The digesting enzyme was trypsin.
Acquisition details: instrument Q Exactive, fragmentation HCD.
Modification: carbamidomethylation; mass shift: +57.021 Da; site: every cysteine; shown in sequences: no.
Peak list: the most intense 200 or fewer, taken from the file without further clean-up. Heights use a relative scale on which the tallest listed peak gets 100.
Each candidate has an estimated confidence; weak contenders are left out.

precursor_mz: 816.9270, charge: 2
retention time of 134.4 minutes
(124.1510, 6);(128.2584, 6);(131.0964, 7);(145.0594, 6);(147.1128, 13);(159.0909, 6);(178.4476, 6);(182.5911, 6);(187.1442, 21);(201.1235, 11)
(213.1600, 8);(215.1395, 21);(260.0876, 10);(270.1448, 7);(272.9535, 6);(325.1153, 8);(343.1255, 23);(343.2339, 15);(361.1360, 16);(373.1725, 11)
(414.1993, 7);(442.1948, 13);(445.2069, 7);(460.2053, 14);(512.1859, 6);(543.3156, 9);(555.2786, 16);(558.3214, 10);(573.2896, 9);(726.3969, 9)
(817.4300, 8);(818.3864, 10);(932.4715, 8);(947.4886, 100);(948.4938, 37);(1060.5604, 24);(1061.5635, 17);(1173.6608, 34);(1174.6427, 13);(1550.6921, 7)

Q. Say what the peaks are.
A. 145.0594 (b2) | 147.1128 (y1) | 201.1235 (int TV) | 213.1600 (int VL) | 260.0876 (b3) | 343.1255 (b4-H2O) | 343.2339 (y3) | 361.1360 (b4) | 373.1725 (int GDTV) | 442.1948 (b5-H2O) | 460.2053 (b5) | 555.2786 (b6-H2O) | 558.3214 (y6) | 573.2896 (b6) | 947.4886 (y9) | 948.4938 (y9+i) | 1060.5604 (y10) | 1061.5635 (y10+i) | 1173.6608 (y11)

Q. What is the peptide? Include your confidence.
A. SGDTVLLPEYGGTPVK [almost certain, 99%]

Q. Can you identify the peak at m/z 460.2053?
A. That peak, m/z 460.2053, is b5: the first 5 residues (SGDTV), charge 1+.

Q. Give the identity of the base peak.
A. m/z: 947.4886 | Ion: y9 | Description: the last 9 residues (PEYGGTPVK), charge 1+